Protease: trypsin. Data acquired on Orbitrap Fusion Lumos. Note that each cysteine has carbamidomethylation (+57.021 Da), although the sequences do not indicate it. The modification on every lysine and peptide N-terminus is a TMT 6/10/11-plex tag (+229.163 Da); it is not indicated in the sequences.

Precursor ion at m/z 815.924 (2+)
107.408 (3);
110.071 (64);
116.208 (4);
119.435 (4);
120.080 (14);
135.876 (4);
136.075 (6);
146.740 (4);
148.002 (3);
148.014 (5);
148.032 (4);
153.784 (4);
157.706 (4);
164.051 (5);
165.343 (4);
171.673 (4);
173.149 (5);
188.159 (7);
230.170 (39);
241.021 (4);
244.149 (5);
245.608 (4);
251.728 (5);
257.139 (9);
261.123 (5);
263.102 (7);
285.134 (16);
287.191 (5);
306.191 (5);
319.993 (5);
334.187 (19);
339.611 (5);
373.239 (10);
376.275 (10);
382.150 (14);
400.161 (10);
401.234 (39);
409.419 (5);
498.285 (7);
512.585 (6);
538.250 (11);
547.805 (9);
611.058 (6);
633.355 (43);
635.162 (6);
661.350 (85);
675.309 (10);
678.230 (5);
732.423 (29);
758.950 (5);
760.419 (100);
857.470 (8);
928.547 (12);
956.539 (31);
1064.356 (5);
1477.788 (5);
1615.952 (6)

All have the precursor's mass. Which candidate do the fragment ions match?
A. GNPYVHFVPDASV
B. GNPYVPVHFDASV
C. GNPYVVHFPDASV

The answer is B. b and y ions matched in the spectrum: 5 for A, 9 for B and 5 for C.

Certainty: very strong, 99%
Annotated peaks:
* 110.07 = H immonium
* 120.08 = F immonium
* 136.08 = Y immonium
* 230.17 = cleaved tag
* 257.14 = int HF-CO
* 261.12 = int PY
* 263.10 = int FD
* 285.13 = int HF
* 287.19 = b1
* 334.19 = int PVH
* 373.24 = a2
* 400.16 = int HFD
* 401.23 = b2
* 498.29 = b3
* 538.25 = y5
* 633.36 = a4
* 661.35 = b4
* 675.31 = y6
* 732.42 = a5
* 760.42 = b5
* 857.47 = b6
* 928.55 = a7
* 956.54 = b7